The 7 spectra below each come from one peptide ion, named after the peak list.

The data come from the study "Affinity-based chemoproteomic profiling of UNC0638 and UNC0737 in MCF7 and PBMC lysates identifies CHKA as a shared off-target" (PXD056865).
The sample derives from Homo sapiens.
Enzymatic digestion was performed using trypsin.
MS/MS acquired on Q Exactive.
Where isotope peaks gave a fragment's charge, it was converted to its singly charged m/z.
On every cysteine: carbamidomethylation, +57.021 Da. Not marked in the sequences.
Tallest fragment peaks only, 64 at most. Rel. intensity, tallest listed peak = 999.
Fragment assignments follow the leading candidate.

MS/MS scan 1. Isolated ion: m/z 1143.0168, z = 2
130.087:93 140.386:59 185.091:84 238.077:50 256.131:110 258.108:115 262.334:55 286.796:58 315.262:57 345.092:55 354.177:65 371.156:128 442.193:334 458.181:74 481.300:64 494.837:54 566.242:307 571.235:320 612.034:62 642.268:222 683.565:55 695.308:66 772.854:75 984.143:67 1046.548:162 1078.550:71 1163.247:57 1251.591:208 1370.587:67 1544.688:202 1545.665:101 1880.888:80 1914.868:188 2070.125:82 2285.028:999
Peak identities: 566.242 is y4, 1544.688 is y13, 772.854 is y13²⁺, 1914.868 is y17, 185.091 is b2, 256.131 is b3, 371.156 is b4, 442.193 is b5, 571.235 is b6, 642.268 is b7, 1251.591 is b13, 130.087 is y1-NH3, 2285.028 is precursor, 258.108 is int. AAD, 354.177 is int. PQQ
ID: (ac)-AAADAEAVPARGEPQQDCCVK - 90%
Precursor error: -1.0 ppm; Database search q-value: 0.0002; Species: Homo sapiens

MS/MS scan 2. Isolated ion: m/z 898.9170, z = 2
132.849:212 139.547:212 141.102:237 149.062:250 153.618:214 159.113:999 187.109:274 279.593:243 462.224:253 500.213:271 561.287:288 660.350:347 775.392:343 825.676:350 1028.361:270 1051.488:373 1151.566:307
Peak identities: 462.224 is y4, 561.287 is y5, 660.350 is y6, 775.392 is y7, 1051.488 is y9, 187.109 is b2, 159.113 is a2
ID: SVGDGETVEFDVVEGEK picked at isotope +1 - 90%

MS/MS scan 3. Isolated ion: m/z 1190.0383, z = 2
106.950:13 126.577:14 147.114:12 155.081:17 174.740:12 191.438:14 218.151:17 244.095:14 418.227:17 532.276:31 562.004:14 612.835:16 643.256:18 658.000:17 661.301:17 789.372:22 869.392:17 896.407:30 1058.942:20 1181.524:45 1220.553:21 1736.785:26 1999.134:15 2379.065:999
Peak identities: 147.114 is y1, 218.151 is y2, 418.227 is y4, 532.276 is y6, 789.372 is y8, 155.081 is b2, 643.256 is b6, 896.407 is b8, 1181.524 is precursor-NH3²⁺, 2379.065 is precursor
ID: PGETEEPRPPEQQDQEGGEAAK - 90%
Precursor error: -0.1 ppm; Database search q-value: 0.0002; Species: Homo sapiens

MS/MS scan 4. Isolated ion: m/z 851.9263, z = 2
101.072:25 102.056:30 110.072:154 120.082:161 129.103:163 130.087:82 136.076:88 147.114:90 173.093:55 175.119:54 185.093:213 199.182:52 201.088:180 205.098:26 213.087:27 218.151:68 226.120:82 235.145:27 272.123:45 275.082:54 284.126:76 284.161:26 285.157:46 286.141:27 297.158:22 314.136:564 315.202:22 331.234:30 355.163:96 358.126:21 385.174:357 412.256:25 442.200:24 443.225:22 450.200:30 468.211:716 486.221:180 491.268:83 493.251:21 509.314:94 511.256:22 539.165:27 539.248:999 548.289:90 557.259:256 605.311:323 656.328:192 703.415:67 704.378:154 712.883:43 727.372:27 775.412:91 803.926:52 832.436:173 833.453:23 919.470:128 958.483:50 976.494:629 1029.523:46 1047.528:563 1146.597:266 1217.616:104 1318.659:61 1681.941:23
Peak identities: 147.114 is y1, 218.151 is y2, 331.234 is y3, 491.268 is y4, 548.289 is y5, 605.311 is y6, 704.378 is y7, 775.412 is y8, 832.436 is y9, 919.470 is y10, 976.494 is y11, 1047.528 is y12, 1146.597 is y13, 185.093 is b2, 314.136 is b3, 385.174 is b4, 486.221 is b5, 557.259 is b6, 656.328 is b7, 727.372 is b8, 129.103 is y1-H2O, 130.087 is y1-NH3, 958.483 is y11-H2O, 1029.523 is y12-H2O, 468.211 is b5-H2O, 539.248 is b6-H2O, 286.141 is a3, 173.093 is int. AT, 201.088 is int. AE, 272.123 is int. AEA, 275.082 is int. GGC, 285.157 is int. GAVG, 102.056 is Imm-E
ID: (ac)-AAEATAVAGSGAVGGCLAK - 99%
Precursor error: +1.4 ppm; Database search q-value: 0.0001; Species: Homo sapiens

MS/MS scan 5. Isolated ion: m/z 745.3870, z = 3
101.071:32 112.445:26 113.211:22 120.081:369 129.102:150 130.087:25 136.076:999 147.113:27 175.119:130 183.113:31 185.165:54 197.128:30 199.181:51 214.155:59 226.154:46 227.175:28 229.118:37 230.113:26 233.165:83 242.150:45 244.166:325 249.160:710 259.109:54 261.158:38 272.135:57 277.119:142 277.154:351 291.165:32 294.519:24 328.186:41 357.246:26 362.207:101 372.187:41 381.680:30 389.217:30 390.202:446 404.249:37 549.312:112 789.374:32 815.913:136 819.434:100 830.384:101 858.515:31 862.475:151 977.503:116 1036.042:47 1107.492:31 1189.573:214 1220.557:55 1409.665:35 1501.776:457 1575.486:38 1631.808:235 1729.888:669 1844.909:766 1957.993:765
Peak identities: 175.119 is y1, 549.312 is y4, 862.475 is y7, 977.503 is y8, 1189.573 is y10, 1501.776 is y13, 815.913 is y14²⁺, 1729.888 is y15, 1844.909 is y16, 1957.993 is y17, 1036.042 is y18²⁺, 277.154 is b2, 272.135 is y2-NH3, 249.160 is a2, 199.181 is int. LI-CO, 227.175 is int. LI, 229.118 is int. ID, 233.165 is int. LF-CO, 261.158 is int. LF, 328.186 is int. IDV, 390.202 is int. ELF, 120.081 is Imm-F, 136.076 is Imm-Y
ID: YLIDVEGVRPDDAIELFNR - 99%
Precursor error: +0.6 ppm; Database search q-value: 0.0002; Species: Homo sapiens

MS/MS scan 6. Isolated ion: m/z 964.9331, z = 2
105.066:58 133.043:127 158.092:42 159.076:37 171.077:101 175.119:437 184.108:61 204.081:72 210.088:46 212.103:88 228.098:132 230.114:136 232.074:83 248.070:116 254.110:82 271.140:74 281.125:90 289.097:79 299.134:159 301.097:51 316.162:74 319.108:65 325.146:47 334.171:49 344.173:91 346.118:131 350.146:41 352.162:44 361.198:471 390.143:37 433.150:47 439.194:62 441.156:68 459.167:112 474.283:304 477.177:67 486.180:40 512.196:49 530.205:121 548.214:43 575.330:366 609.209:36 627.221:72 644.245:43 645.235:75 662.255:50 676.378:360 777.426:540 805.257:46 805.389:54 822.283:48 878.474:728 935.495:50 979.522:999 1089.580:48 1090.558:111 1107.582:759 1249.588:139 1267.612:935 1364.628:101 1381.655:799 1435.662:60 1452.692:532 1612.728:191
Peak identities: 175.119 is y1, 361.198 is y2, 474.283 is y3, 575.330 is y4, 676.378 is y5, 777.426 is y6, 878.474 is y7, 979.522 is y8, 1107.582 is y9, 1267.612 is y10, 1381.655 is y11, 1452.692 is y12, 1612.728 is y13, 230.114 is b3, 477.177 is b5, 548.214 is b6, 662.255 is b7, 822.283 is b8, 158.092 is y1-NH3, 344.173 is y2-NH3, 1089.580 is y9-H2O, 1090.558 is y9-NH3, 1364.628 is y11-NH3, 1435.662 is y12-NH3, 212.103 is b3-H2O, 299.134 is b4-H2O, 459.167 is b5-H2O, 530.205 is b6-H2O, 644.245 is b7-H2O, 645.235 is b7-NH3, 805.257 is b8-NH3, 159.076 is int. GT, 204.081 is int. CA-CO, 232.074 is int. CA, 248.070 is int. SC, 289.097 is int. CQ, 301.097 is int. SCA-H2O, 319.108 is int. SCA, 346.118 is int. CAN, 390.143 is int. CQT, 433.150 is int. SCAN, 133.043 is Imm-C(cam)
ID: AGTSCANCQTTTTTLWR - 99%
Precursor error: +0.0 ppm; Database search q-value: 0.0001; Species: Homo sapiens

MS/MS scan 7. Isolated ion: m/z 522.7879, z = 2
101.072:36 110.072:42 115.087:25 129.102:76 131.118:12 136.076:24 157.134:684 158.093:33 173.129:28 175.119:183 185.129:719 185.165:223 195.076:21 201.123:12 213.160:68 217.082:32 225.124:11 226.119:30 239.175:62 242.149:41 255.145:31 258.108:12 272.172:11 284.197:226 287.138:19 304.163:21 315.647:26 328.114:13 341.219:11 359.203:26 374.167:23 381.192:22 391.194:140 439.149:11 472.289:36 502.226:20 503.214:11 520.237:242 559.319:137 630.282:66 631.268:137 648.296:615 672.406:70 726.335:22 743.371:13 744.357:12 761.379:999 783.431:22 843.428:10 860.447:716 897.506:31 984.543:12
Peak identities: 175.119 is y1, 304.163 is y2, 391.194 is y3, 520.237 is y4, 648.296 is y5, 761.379 is y6, 381.192 is y6²⁺, 860.447 is y7, 185.129 is b2, 284.197 is b3, 158.093 is y1-NH3, 287.138 is y2-NH3, 374.167 is y3-NH3, 502.226 is y4-H2O, 503.214 is y4-NH3, 630.282 is y5-H2O, 631.268 is y5-NH3, 315.647 is y5-H2O²⁺, 743.371 is y6-H2O, 744.357 is y6-NH3, 843.428 is y7-NH3, 157.134 is a2, 185.165 is int. LV-CO, 213.160 is int. LV, 217.082 is int. ES, 242.149 is int. IQ, 258.108 is int. QE, 341.219 is int. VIQ, 101.072 is Imm-Q
ID: ALVIQESER - 99%
Precursor error: +0.1 ppm; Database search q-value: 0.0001; Species: Homo sapiens